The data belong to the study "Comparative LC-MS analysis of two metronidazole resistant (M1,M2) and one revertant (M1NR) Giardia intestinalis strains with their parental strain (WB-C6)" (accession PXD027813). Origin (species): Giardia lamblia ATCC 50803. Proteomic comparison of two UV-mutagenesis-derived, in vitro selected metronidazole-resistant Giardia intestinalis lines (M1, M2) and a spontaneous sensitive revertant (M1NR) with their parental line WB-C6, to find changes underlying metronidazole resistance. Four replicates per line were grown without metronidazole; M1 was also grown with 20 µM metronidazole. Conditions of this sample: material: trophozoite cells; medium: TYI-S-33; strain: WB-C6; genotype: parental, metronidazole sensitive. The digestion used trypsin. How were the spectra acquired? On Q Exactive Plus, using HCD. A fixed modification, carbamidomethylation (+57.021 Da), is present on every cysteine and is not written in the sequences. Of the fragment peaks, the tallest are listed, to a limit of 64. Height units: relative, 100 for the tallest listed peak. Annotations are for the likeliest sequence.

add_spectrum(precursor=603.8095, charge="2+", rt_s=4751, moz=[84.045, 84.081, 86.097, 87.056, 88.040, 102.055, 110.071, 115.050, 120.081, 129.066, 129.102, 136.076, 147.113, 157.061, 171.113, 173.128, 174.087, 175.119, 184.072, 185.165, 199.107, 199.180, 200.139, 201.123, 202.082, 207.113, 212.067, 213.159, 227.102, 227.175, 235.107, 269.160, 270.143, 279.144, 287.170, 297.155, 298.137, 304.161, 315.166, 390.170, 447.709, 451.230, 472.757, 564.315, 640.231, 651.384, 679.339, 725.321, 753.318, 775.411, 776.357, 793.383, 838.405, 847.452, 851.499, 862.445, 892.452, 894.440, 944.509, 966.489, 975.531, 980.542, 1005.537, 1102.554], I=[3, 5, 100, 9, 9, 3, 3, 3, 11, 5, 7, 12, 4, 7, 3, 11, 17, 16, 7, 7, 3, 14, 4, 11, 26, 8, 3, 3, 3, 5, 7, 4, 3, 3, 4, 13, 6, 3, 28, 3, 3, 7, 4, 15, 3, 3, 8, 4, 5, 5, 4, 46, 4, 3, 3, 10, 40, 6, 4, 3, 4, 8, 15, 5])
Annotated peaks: y1 +R at 175.119, y2 +E at 304.161, y3 +F at 451.230, y4 +L at 564.315, y5 +D at 679.339, y6 +N at 793.383, y7 +V at 892.452, y8 +L at 1005.537, b2 +NS at 202.082, b3 +L at 315.166, y6-NH3 at 776.357, b2-H2O at 184.072, b3-H2O at 297.155, b3-NH3 at 298.137, a1 at 87.056, a2 at 174.087, a3 at 287.170, SL-CO internal at 173.128, LV-CO internal at 185.165, SL internal at 201.123, LV internal at 213.159, immonium E-H2O at 84.045, immonium L/I at 86.097, immonium D at 88.040, immonium E at 102.055, immonium F at 120.081
Likeliest peptide: NSLVNDLFER (confidence 99%)
Modifications: none; Elemental formula: C52H83N15O18; Monoisotopic mass: 1205.6041 Da; Error: +0.3 ppm; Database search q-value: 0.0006; Protein match: Histone H2B (GL50803_00121045, A8BI78); Residues: 63-72; Organism: Giardia intestinalis; Precursor neutral mass: 1205.604 Da; Peptide ends: one end was not made by the enzyme